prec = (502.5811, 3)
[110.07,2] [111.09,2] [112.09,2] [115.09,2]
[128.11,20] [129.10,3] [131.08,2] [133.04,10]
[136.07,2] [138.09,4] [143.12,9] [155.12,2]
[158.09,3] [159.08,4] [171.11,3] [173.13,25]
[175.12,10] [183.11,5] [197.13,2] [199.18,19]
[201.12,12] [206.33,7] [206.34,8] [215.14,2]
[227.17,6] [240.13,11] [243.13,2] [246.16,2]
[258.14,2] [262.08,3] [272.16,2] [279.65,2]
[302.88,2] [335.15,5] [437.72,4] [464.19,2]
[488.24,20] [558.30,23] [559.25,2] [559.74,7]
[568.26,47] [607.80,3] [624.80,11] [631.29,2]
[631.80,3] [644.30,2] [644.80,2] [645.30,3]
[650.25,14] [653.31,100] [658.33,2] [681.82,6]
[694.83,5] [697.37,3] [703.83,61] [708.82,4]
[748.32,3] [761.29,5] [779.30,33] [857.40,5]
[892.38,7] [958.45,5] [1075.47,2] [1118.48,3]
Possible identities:
  VTGLC[+57.0215]TC[+57.0215]RPGATGR (firm)
PTMs: carbamidomethylation on C5 and carbamidomethylation on C7 | Molecular formula: C59H104N22O20S2 | Mass error: -1.6 ppm | Matched intensity: 69% | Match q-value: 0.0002 | Species: Mus musculus
Identified fragments: immonium R-NH3 at 112.09; internal TG-CO at 131.08; immonium C(cam) at 133.04; internal GL-CO at 143.12; y1-NH3 at 158.09; internal TG at 159.08; internal GL at 171.11; a2 at 173.13; y1 at 175.12; b2-H2O at 183.11; b2 at 201.12; b3-H2O at 240.13; b3 at 258.14; internal C[+57.0215]T at 262.08; internal TGL at 272.16; y6++ at 279.65; y8++ at 437.72; y9++ at 488.24; y6 at 558.30; y10-H2O++ at 559.25; y10-NH3++ at 559.74; y10++ at 568.26; y11++ at 624.80; y12-H2O++ at 644.30; y12-NH3++ at 644.80; y12-NH3++ isotope at 645.30; y12++ at 653.31; y13-H2O++ at 694.83; y7-NH3 at 697.37; y13++ at 703.83; y8-NH3 at 857.40; y9-NH3 at 958.45; y10-NH3 at 1118.48
Another precursor seems to contribute: LLEGEEC[+57.0215]R (2+, m/z 503.24): b2 at 227.17; y2 at 335.15; y3 at 464.19; y5 at 650.25; y6 at 779.30; y7 at 892.38

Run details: The sample was sourced from Mus musculus. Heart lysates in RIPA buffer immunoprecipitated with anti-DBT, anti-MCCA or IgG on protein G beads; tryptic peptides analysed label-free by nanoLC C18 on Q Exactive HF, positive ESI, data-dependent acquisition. Sample details: genotype: wild type; treatment: anti-MCCA antibody pull-down. The peptides result from digestion with trypsin. Fragmentation was done with HCD.